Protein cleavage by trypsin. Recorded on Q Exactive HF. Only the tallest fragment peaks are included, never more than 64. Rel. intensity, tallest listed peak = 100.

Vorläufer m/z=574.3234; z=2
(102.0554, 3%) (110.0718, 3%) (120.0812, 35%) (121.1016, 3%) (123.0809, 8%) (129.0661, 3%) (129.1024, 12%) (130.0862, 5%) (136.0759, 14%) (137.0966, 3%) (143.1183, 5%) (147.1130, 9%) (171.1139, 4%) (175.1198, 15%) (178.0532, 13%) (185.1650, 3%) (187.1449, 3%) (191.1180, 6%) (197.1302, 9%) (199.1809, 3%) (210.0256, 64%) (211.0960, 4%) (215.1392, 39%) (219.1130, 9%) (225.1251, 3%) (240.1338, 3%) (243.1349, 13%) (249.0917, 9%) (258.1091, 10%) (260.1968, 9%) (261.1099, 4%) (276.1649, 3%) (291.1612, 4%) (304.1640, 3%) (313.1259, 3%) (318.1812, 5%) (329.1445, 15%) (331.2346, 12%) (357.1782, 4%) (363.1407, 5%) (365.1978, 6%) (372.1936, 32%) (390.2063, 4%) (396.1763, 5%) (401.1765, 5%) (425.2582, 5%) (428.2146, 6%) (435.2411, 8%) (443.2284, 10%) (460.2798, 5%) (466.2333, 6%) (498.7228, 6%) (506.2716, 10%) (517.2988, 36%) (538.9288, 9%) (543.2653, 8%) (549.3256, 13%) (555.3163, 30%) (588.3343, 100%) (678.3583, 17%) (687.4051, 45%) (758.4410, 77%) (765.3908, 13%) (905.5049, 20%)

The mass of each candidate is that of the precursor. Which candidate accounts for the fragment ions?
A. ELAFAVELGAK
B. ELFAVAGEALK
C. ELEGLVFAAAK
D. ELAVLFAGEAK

B, ELFAVAGEALK. Matched b and y ions by option: 5 for A, 11 for B, 3 for C and 3 for D.

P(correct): 0.99
Assignments:
147.1130,y1
260.1968,y2
331.2346,y3
460.2798,y4
517.2988,y5
588.3343,y6
687.4051,y7
758.4410,y8
905.5049,y9
243.1349,b2
390.2063,b3
129.1024,y1-H2O
130.0862,y1-NH3
225.1251,b2-H2O
372.1936,b3-H2O
443.2284,b4-H2O
102.0554,a1
215.1392,a2
129.0661,internal-AG
143.1183,internal-AV-CO
171.1139,internal-AV
191.1180,internal-FA-CO
219.1130,internal-FA
258.1091,internal-AGE
318.1812,internal-FAV
329.1445,internal-AGEA
357.1782,internal-VAGE
120.0812,imm. F